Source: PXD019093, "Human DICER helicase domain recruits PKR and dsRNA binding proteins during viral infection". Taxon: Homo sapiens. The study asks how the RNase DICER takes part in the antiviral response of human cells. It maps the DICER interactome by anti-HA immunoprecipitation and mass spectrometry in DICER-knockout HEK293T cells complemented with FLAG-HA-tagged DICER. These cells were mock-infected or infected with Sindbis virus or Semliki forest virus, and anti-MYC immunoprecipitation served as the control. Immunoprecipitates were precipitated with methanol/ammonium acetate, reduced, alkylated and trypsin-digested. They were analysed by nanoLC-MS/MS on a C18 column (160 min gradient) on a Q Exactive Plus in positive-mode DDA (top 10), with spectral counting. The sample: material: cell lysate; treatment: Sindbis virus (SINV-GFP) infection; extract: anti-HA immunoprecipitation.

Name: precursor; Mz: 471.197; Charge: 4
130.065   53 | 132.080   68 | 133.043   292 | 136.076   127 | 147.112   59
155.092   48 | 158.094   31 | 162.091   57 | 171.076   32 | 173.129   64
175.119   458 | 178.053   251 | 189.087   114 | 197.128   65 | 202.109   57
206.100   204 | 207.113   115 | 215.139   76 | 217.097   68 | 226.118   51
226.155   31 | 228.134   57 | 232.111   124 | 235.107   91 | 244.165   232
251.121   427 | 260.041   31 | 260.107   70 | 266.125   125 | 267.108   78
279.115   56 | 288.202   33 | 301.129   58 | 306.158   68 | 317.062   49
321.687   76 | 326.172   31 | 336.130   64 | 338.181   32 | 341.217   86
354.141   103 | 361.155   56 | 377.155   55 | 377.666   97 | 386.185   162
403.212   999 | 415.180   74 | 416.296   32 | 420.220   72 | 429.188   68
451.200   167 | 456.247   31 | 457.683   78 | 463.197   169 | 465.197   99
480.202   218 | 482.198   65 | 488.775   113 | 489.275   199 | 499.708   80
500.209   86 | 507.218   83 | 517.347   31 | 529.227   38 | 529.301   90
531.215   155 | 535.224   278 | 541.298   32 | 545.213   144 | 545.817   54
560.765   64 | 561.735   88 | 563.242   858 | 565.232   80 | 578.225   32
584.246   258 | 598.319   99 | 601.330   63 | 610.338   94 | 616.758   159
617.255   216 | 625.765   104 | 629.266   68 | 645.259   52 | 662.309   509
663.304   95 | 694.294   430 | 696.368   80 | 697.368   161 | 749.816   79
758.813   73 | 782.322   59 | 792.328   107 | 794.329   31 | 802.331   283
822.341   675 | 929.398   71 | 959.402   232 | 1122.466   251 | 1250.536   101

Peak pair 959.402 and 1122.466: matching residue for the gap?
The gap amounts to 163.064; the matching residue is tyrosine (Y) at residue mass 163.063.

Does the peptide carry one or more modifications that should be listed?
Yes - carbamidomethylation on C9 and carbamidomethylation on C11.

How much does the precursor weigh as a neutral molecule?
Using (m/z − 1.00728) × 4, the mass is 1880.759 Da.

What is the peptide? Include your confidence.
MFSEHQYHC(cam)VC(cam)PMR
ID confidence: 99%

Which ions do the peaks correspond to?
133.043 = C(cam) immonium, 136.076 = Y immonium, 158.094 = y1-NH3, 175.119 = y1, 202.109 = y3++, 207.113 = internal-FS-CO, 217.097 = internal-FS-H2O, 232.111 = internal-C(cam)V-CO, 235.107 = internal-FS, 251.121 = a2, 260.107 = internal-C(cam)V, 266.125 = internal-HQ, 267.108 = internal-EH, 279.115 = b2, 301.129 = internal-YH, 306.158 = y2, 336.130 = internal-SEH-H2O, 354.141 = internal-SEH, 386.185 = y3-NH3, 403.212 = y3, 429.188 = internal-HQY, 463.197 = y10+++, 480.202 = y7++, 482.198 = internal-SEHQ, 535.224 = y12+++, 561.735 = y8++, 563.242 = y4, 584.246 = y13+++, 617.255 = y9-NH3++, 625.765 = y9++, 662.309 = y5, 663.304 = y5 M+1, 694.294 = y10++, 749.816 = y11-H2O++, 758.813 = y11++, 802.331 = y12++, 822.341 = y6, 959.402 = y7, 1122.466 = y8